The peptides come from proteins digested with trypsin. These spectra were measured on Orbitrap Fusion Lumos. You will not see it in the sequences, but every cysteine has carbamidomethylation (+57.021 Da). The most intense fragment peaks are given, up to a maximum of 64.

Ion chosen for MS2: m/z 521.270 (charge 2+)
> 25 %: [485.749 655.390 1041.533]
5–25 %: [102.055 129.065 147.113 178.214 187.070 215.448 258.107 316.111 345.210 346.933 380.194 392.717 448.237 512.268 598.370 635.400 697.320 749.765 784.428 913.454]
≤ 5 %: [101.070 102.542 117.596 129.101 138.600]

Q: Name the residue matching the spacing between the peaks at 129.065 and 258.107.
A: The interval measures 129.042 and matches glutamate (E), residue mass 129.043.

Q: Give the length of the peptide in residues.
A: Residues: 10.

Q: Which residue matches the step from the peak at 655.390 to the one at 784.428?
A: A gap of 129.038 fits glutamate (E), residue mass 129.043.

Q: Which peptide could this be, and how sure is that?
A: AGEEGPRPTK - high

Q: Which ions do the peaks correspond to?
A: 1041.533 (prec) | 655.390 (y6) | 485.749 (y9 2+) | 784.428 (y7) | 598.370 (y5) | 102.055 (imm. E) | 129.065 (b2) | 258.107 (b3) | 697.320 (b7) | 448.237 (y8-H2O 2+) | 345.210 (y3) | 147.113 (y1) | 187.070 (internal GE) | 392.717 (y7 2+) | 512.268 (prec-H2O 2+) | 316.111 (internal GEE) | 129.101 (y1-H2O) | 101.070 (a2)

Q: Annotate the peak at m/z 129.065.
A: m/z 129.065 is identified as b2, representing the first 2 residues (AG), charge 1+.

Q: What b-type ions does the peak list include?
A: b2, b3 and b7.

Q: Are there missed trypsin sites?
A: Missed sites: 0.